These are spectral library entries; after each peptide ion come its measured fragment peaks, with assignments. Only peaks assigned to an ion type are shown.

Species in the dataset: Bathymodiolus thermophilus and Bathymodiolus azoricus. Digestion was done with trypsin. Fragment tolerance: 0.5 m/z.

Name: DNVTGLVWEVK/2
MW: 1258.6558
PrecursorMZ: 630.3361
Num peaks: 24
230.1 21 b2
329.2 14 b3
357.3 6 y3-H2O
375.3 18 y3
413.3 6 b4-NH3
430.4 13 b4
561.5 64 y4
583.5 12 b6-NH3
600.5 19 b6
621.4 56 prec-H2O++
660.4 35 y5
681.3 7 b7-H2O
682.4 38 b7-NH3
699.3 22 b7
773.5 10 y6
830.4 51 y7
868.4 10 b8-NH3
885.4 21 b8
931.5 100 y8
1014.5 13 b9
1030.6 14 y9
1095.4 5 b10-H2O
1096.5 7 b10-NH3
1113.5 31 b10
Reliability: almost certain

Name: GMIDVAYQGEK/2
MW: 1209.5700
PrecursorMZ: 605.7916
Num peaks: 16
333.2 17 y3
417.2 7 b4
461.3 9 y4
498.3 7 b5-H2O
511.8 28 y9++
516.2 36 b5
587.4 42 b6
597.0 100 prec-H2O++
624.4 52 y5
695.4 67 y6
750.3 10 b7
794.5 18 y7
878.5 15 b8
909.4 41 y8
1022.5 13 y9
1064.4 14 b10
Reliability: almost certain

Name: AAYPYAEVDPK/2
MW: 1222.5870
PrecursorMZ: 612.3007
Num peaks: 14
244.2 13 y2
306.1 9 b3
459.9 25 y8++
541.4 71 y9++
587.3 3 y5
603.2 33 prec-H2O++
637.4 3 b6
766.4 3 b7
821.4 3 y7
865.3 8 b8
918.4 100 y8
919.5 5 y8 isotope
980.3 21 b9
1081.5 5 y9
Reliability: almost certain

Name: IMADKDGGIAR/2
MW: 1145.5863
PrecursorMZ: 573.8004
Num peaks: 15
217.2 11 a2
245.1 11 b2
416.4 10 y4
431.3 11 b4
451.9 47 y9++
473.3 49 y5
474.5 10 y5 isotope
517.3 33 y10++
565.1 100 prec-H2O++
588.4 35 y6
674.4 18 b6
716.6 20 y7
831.5 18 y8
902.5 49 y9
903.7 13 y9 isotope
Reliability: almost certain

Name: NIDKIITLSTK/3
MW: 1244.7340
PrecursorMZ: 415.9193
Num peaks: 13
200.1 15 a2
228.1 9 b2
275.3 6 y5++
331.9 3 y6++
335.2 13 y3
349.3 6 b6++
448.4 7 y4
501.0 10 y9-H2O++
510.0 100 y9++
549.3 22 y5
584.4 8 b5
585.5 3 b5 isotope
697.4 5 b6
Reliability: almost certain

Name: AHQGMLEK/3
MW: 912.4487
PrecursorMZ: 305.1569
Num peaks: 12
129.1 5 y1-H2O
147.2 4 y1
258.2 5 y2-H2O
260.8 6 y4++
263.1 35 b5++
276.2 24 y2
289.3 15 y5++
389.3 100 y3
390.4 9 y3 isotope
394.2 5 b4
508.2 6 b5-NH3
525.3 10 b5
Reliability: almost certain